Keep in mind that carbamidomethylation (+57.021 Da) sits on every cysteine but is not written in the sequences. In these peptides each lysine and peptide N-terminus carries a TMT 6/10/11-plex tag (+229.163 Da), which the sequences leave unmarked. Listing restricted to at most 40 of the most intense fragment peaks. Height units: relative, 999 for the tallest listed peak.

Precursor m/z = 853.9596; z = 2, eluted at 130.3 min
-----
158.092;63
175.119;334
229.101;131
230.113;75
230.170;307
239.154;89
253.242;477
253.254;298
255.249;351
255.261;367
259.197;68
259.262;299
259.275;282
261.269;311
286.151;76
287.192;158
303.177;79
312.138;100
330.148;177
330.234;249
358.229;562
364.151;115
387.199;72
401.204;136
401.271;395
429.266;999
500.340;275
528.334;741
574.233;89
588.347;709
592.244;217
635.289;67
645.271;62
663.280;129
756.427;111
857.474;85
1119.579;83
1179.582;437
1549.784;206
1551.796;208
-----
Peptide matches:
- GAAVPMTFDAITQR | 99%
PTMs: only the fixed ones
Calculated mass: 1705.9024 Da
Backbone bonds with an ion: 9 of 13
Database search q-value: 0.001
Order not shown by the fragments: P5-M6, F8-D9, A10-T12
Interpreted peaks: {"158.092": "y1-NH3", "175.119": "y1", "229.101": "internal PM", "230.113": "internal TQ", "230.170": "cleaved tag", "259.197": "a1", "286.151": "y2-NH3", "287.192": "b1", "303.177": "y2", "312.138": "internal PMT-H2O", "330.148": "internal PMT", "330.234": "a2", "358.229": "b2", "364.151": "internal TFD", "387.199": "y3-NH3", "401.204": "internal DAIT", "401.271": "a3", "429.266": "b3", "500.340": "a4", "528.334": "b4", "588.347": "y5", "592.244": "internal PMTFD", "663.280": "internal PMTFDA", "756.427": "b6", "857.474": "b7", "1119.579": "b9", "1179.582": "y10"}

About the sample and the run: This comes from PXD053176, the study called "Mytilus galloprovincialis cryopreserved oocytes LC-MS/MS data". Organism(s): Mytilus galloprovincialis. Protease used: trypsin. Data acquired on LTQ Orbitrap Elite.